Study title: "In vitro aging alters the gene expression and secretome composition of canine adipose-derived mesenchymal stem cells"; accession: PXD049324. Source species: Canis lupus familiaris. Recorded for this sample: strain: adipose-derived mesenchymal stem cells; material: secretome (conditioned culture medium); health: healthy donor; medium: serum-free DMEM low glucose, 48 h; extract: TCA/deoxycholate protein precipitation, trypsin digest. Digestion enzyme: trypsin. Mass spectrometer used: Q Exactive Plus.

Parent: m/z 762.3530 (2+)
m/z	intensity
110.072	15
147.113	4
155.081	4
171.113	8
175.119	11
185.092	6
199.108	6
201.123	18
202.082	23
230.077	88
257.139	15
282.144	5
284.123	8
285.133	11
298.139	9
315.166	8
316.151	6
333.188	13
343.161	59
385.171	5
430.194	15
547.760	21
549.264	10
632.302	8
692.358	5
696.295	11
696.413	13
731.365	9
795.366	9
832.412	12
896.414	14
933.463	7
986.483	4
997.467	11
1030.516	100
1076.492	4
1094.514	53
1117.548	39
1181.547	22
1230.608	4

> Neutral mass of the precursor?
1522.691 Da, calculated as (m/z − 1.00728) × 2.

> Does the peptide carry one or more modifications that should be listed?
Yes. The peptide carries the following: oxidation on M9.

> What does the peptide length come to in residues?
Residue count: 14.

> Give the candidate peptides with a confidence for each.
1. NDLSPTTVM[Oxidation]SEGTR (confident)

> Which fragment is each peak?
y10-64 (1030.52); b2 (230.08); b3 (343.16); y10 (1094.51); y11-64 (1117.55); a2 (202.08); y11 (1181.55); y10(2+) (547.76); internal-LS (201.12); b4 (430.19); y8 (896.41); y3 (333.19); y8-64 (832.41); y6 (696.30); y1 (175.12); y9 (997.47); y5 (549.26); internal-DLS-18 (298.14); y7 (795.37); y7-64 (731.37); y6-64 (632.30); a3 (315.17); internal-PT-28 (171.11); y9-64 (933.46); internal-PT (199.11); internal-SP (185.09); internal-DLS (316.15)

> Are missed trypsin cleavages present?
There are none.